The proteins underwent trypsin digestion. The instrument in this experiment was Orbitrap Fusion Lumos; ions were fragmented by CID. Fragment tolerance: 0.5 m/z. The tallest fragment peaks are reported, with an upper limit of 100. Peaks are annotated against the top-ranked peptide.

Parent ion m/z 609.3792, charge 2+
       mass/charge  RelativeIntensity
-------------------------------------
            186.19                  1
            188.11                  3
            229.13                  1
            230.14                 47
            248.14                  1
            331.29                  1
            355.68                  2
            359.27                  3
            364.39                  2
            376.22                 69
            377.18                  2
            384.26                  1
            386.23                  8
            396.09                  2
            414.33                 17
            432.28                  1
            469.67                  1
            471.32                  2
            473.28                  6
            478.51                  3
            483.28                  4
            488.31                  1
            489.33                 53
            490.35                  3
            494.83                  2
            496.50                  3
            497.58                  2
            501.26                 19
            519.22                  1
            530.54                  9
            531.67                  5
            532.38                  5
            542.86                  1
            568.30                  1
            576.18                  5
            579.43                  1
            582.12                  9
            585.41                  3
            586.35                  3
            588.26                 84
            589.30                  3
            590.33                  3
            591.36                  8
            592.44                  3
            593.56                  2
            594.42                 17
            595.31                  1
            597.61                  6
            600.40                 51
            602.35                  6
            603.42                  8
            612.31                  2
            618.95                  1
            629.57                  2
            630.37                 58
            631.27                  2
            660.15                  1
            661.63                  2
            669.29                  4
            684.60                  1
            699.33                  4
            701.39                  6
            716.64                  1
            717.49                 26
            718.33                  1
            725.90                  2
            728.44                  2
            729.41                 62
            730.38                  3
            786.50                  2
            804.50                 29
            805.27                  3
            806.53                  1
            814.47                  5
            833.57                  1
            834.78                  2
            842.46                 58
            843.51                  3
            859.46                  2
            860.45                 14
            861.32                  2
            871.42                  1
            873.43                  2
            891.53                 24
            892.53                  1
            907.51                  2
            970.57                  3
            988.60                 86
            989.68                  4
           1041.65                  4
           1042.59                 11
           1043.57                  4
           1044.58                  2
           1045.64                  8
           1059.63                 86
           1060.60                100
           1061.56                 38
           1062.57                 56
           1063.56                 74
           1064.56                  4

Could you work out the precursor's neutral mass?
1216.744 Da; that is (m/z − 1.00728) times 2.

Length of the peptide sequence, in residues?
7 amino acid residues.

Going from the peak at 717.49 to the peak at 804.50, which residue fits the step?
Delta = 87.01; match: serine (S) (residue mass 87.03).

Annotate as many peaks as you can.
376.22 = y1; 489.33 = y2; 588.26 = y3; 717.49 = y4; 804.50 = y5; 891.53 = y6; 414.33 = b2; 501.26 = b3; 630.37 = b4; 729.41 = b5; 842.46 = b6; 483.28 = b3-18; 386.23 = a2; 473.28 = a3; 602.35 = a4; 701.39 = a5; 814.47 = a6; 600.40 = parent-18(2+); 377.18 = y1+i; 490.35 = y2+i; 589.30 = y3+i; 631.27 = b4+i; 718.33 = y4+i; 730.38 = b5+i; 843.51 = b6+i; 892.53 = y6+i

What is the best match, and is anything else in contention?
(+229.16)-PSSEVIK(+229.16)
Confidence: high, 90%

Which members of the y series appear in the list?
y1, y2, y3, y4, y5 and y6.

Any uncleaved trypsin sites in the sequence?
It has none.